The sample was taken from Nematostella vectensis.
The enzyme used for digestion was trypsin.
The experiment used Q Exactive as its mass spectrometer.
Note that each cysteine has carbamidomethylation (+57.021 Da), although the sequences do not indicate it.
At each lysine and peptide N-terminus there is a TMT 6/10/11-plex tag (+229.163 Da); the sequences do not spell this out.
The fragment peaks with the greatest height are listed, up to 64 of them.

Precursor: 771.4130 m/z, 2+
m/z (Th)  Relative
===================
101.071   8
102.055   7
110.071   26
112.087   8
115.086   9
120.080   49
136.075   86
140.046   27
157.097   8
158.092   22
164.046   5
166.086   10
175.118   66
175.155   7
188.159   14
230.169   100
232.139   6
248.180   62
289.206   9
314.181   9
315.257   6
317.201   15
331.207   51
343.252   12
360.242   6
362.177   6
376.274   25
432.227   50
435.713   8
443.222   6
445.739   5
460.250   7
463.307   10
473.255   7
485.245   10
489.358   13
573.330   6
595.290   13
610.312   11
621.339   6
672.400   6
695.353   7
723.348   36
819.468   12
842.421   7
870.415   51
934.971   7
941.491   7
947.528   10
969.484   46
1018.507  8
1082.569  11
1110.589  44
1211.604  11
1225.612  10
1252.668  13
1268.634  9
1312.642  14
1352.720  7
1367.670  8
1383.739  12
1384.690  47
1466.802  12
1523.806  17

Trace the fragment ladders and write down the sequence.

At charge 2+, a precursor m/z of 771.4130 gives a neutral mass of 1540.811 Da.

y series | from C-terminus | start H2O + H+ (19.018):
y1 175.118: +156.100 = R
y 331.207: +156.089 = possibly R, or G + V
y 460.250: +129.043 = E
y 573.330: +113.080 = L/I
y 672.400: +99.070 = V
y 819.468: +147.068 = F
y 947.528: +128.060 = Q
y 1110.589: +163.061 = Y
y 1225.612: +115.023 = D
Interval from the last y ion to the full peptide (MH+): 316.21 = S with the terminal +229.16

The b ions, taken from the N-terminus, build up from a proton (1.007):
b1 317.201: +316.194 = S with the terminal +229.16
b2 432.227: +115.026 = D
b3 595.290: +163.063 = Y
b4 723.348: +128.058 = Q
b5 870.415: +147.067 = F
b6 969.484: +99.069 = V
b7 1082.569: +113.085 = L/I
b8 1211.604: +129.035 = E
b9 1268.634: +57.030 = G
What is left from the last b ion to MH+ less water: 255.17 = possibly R + V

Joining the ladders at b 1268.634 and y 175.118: 99.07 = V

The matched peptide is SDYQFVIEGVR, calculated mass 1540.809 Da. The steps do not tell L from I, so the letters chosen there are not shown by the ladders.

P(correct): 99%
Annotated peaks:
- 230.17: tag ion
- 136.08: Imm-Y
- 175.12: y1
- 331.21: y3
- 870.42: b5
- 432.23: b2
- 120.08: Imm-F
- 969.48: b6
- 1110.59: y9
- 723.35: b4
- 158.09: y1-NH3
- 317.20: b1
- 595.29: b3
- 819.47: y7
- 1082.57: b7
- 1211.60: b8
- 1225.61: y10
- 947.53: y8
- 289.21: a1
- 314.18: y3-NH3
- 1268.63: b9
- 101.07: Imm-Q
- 112.09: Imm-R-NH3
- 157.10: internal GV
- 941.49: a6
- 460.25: y4
- 102.06: Imm-E
- 842.42: a5
- 695.35: a4
- 672.40: y6
- 443.22: y4-NH3
- 573.33: y5